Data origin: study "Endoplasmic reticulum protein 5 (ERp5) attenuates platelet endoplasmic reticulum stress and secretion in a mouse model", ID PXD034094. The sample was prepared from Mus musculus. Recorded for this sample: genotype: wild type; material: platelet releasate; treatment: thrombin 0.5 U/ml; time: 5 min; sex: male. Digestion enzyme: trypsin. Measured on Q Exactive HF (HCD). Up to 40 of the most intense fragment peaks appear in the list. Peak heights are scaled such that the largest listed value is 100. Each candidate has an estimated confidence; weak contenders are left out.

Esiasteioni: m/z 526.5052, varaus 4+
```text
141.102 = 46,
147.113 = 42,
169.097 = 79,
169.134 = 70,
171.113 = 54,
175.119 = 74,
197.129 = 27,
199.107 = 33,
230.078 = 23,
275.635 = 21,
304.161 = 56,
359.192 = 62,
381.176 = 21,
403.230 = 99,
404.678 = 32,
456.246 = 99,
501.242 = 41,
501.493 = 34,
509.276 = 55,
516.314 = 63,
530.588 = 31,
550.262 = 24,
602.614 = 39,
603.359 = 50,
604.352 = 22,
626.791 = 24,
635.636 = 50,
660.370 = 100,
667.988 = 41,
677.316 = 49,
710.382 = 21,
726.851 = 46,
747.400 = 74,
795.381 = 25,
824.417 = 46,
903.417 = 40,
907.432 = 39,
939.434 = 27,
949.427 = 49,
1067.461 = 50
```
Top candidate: TPVSEHVTK[+57.0215]C[+57.0215]C[+57.0215]SGSLVER
Certainty: 90%
PTMs: carbamidomethylation on K9, carbamidomethylation on C10 and carbamidomethylation on C11
Formula: C85H143N27O31S2
Error: +1.5 ppm
Matched intensity: 63%
Bonds covered: 15 of 17
Protein: Albumin (Alb, P07724)
Protein positions: 491-508
Measured neutral mass: 2101.992 Da
Residues the ladder does not order: S4-E5, G13-S14
Identified fragments:
```text
141.102 = 46 (none),
147.113 = 42 (none),
169.097 = 79 (none),
169.134 = 70 (int(PV-CO)),
171.113 = 54 (a2),
175.119 = 74 (y1),
197.129 = 27 (int(PV)),
199.107 = 33 (b2),
230.078 = 23 (none),
275.635 = 21 (none),
304.161 = 56 (y2),
359.192 = 62 (none),
381.176 = 21 (none),
403.230 = 99 (y3),
404.678 = 32 (none),
456.246 = 99 (none),
501.242 = 41 (y17++++),
501.493 = 34 (y17++++ 13C),
509.276 = 55 (none),
516.314 = 63 (y4),
530.588 = 31 (y13+++),
550.262 = 24 (int(PVSEH)),
602.614 = 39 (y15+++),
603.359 = 50 (none),
604.352 = 22 (none),
626.791 = 24 (y10++),
635.636 = 50 (y16+++),
660.370 = 100 (y6),
667.988 = 41 (y17+++),
677.316 = 49 (y11++),
710.382 = 21 (none),
726.851 = 46 (y12++),
747.400 = 74 (y7),
795.381 = 25 (y13++),
824.417 = 46 (none),
903.417 = 40 (y15++),
907.432 = 39 (y8),
939.434 = 27 (none),
949.427 = 49 (none),
1067.461 = 50 (y9)
```